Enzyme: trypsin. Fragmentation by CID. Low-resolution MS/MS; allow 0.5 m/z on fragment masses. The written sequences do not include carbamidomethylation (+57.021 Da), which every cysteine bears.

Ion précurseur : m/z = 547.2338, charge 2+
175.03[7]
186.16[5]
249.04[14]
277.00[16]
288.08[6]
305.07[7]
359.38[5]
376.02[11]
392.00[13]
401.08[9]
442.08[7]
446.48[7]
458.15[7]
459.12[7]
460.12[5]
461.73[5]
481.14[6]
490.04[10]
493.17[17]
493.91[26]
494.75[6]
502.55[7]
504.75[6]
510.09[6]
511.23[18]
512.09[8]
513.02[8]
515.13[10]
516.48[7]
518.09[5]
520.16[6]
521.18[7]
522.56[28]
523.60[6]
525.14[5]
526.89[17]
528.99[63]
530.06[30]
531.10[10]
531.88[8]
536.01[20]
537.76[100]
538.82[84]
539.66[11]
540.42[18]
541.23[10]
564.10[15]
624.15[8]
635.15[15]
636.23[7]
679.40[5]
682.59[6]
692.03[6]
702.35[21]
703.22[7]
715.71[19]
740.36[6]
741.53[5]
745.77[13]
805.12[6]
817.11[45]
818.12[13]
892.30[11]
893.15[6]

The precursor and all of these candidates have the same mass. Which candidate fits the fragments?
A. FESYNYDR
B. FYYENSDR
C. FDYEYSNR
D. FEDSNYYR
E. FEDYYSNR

E
b and y ions matched: 4 for A, 2 for B, 4 for C, 5 for D and 8 for E.

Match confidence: 0.99
Ions assigned: 175.03 (y1), 376.02 (y3), 702.35 (y5), 817.11 (y6), 277.00 (b2), 392.00 (b3), 805.12 (b6), 521.18 (y4-H2O), 249.04 (a2), 537.76 (precursor-H2O++), 703.22 (y5 13C), 818.12 (y6 13C)